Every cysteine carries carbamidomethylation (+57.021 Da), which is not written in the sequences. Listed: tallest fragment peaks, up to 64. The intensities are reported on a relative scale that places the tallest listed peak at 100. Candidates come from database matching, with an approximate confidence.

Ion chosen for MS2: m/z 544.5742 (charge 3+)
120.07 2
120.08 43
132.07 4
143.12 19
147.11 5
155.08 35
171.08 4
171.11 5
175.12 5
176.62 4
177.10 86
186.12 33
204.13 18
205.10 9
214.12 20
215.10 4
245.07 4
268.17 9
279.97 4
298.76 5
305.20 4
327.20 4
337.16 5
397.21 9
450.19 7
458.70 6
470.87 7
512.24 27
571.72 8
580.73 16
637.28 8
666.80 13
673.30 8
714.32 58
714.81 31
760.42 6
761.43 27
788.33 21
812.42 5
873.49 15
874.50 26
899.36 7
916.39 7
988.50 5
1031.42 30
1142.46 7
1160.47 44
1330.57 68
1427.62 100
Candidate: GFPGIEDQDNW[Dioxidation]HGK, fairly high, 85%; or other, very low, 15%
Mods: dioxidation on W11; Mass error: -0.3 ppm; Intensity explained: 75%; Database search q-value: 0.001; From protein: transketolase (LOC113499721, A0A7E5W6G7); Position in protein: 247-260; Protein's organism: Trichoplusia ni; Measured neutral mass: 1630.701 Da; Order taken from the database: G1-F2, N10-H12
Peak annotations:
147.11  y1
204.13  y2
673.30  y5
337.16  y5^2+
788.33  y6
916.39  y7
458.70  y7^2+
1031.42  y8
1160.47  y9
580.73  y9^2+
637.28  y10^2+
1330.57  y11
1427.62  y12
714.32  y12^2+
205.10  b2
186.12  y2-H2O
899.36  y7-NH3
450.19  y7-NH3^2+
1142.46  y9-H2O
571.72  y9-H2O^2+
177.10  a2
143.12  internal-GI-CO
155.08  internal-PG
171.11  internal-GI
245.07  internal-ED
268.17  internal-PGI
397.21  internal-PGIE
120.08  imm. F

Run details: Organisms in this study: Spodoptera frugiperda and Trichoplusia ni. Digestion was done with trypsin. The software merged each recognised isotope cluster into one peak at charge 1.